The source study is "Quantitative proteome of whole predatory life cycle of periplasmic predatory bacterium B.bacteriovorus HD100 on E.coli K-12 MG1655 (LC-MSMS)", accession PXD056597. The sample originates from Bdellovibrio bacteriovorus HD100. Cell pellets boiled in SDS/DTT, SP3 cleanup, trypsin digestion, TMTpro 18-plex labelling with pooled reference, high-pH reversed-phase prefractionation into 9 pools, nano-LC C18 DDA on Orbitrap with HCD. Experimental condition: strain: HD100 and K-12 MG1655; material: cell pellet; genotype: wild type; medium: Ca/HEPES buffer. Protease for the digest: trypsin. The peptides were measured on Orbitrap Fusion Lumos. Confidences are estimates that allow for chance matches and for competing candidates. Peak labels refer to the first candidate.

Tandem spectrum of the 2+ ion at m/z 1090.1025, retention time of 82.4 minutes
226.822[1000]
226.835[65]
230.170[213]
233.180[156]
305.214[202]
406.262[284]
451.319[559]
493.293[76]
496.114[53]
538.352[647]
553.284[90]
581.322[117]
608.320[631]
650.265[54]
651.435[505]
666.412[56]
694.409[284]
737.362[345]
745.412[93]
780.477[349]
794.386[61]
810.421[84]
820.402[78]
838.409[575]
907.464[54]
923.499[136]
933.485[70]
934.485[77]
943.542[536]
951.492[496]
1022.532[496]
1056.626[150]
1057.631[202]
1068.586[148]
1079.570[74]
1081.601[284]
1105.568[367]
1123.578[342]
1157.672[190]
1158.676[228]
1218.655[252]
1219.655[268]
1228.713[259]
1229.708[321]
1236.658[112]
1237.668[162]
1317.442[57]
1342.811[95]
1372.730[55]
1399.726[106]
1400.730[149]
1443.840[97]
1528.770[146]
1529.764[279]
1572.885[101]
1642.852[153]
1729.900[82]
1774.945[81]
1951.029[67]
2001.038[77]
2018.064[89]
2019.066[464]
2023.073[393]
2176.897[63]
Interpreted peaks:
ion	m/z
y1	451.319
y2	538.352
y3	651.435
y4	780.477
y5	943.542
y6	1056.626
y7	1157.672
y8	1228.713
b1	406.262
b2	493.293
b3	608.320
b4	737.362
b5	838.409
b6	951.492
b7	1022.532
b8	1123.578
b9	1236.658
b10	1399.726
b11	1528.770
b5-H2O	820.402
b6-H2O	933.485
b8-H2O	1105.568
b9-H2O	1218.655
a5	810.421
a6	923.499
cleaved tag	305.214
b6-H2O isotope	934.485
y7 isotope	1158.676
b9-H2O isotope	1219.655
y8 isotope	1229.708
b9 isotope	1237.668
b10 isotope	1400.730
Sequence: (tmtpro)-TSDETIATIYELSK(tmtpro)
Conf.: very high, 99%
PTMs: a TMTpro tag on the N-terminus and a TMTpro tag on K14
Elemental formula: C84[13C]14H161N17[15N]4O33
Matched intensity: 64%
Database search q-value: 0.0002
Source protein: enoyl-CoA hydratase (Bd1836, Q6MM12)
Measured neutral mass: 2178.190 Da